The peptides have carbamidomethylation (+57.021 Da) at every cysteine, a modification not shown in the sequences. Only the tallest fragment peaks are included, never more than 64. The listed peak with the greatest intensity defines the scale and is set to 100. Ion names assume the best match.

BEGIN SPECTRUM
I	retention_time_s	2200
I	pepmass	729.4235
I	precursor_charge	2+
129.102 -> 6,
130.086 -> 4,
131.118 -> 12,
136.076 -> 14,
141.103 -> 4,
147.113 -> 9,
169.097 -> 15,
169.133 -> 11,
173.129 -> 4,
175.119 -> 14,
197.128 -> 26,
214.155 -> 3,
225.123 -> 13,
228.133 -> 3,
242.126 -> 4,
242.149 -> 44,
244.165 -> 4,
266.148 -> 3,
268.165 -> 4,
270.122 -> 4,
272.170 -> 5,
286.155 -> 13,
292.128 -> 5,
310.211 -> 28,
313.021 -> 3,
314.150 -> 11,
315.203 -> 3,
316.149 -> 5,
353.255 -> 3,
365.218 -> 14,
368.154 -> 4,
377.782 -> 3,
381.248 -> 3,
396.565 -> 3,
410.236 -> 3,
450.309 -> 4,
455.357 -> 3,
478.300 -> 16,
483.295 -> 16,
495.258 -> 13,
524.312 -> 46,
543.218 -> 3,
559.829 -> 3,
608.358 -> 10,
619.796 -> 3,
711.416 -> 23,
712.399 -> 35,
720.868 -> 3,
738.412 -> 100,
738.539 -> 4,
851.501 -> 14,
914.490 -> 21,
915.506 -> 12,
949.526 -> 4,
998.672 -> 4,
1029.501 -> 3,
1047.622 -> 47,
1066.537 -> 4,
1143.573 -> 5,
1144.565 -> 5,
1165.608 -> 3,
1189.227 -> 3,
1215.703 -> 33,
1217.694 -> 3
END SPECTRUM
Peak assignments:
- 147.113: y(1)
- 244.165: y(2)
- 315.203: y(3)
- 483.295: y(5)
- 738.412: y(8)
- 851.501: y(9)
- 1047.622: y(11)
- 524.312: y(11)^2
- 559.829: y(12)^2
- 1215.703: y(13)
- 608.358: y(13)^2
- 242.149: b(2)
- 410.236: b(4)
- 129.102: y(1)-H2O
- 130.086: y(1)-NH3
- 225.123: b(2)-NH3
- 214.155: a(2)
- 141.103: int(PA-CO)
- 169.097: int(PA)
- 169.133: int(PV-CO)
- 197.128: int(PV)
- 266.148: int(PAP)
- 268.165: int(APV)
- 310.211: int(PVI)
- 365.218: int(PAPV)
- 381.248: int(APVI)
- 478.300: int(PAPVI)
- 495.258: int(PSAPAA)
Assignment: LQPAPVIPSAPAAPK at M+1
Confidence: fairly confident, 90%
Mods: none | Backbone bonds with an ion: 9 of 14 | From protein: Disintegrin and metalloproteinase domain-containing protein 17 (ADAM17, P78536) | Protein's organism: Homo sapiens | Order not fixed by the main ion series: L1-Q2, P5-V6, P8-A10, P11-A12

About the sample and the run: Sample species: Homo sapiens. The digestion used trypsin. MS/MS fragmentation: HCD.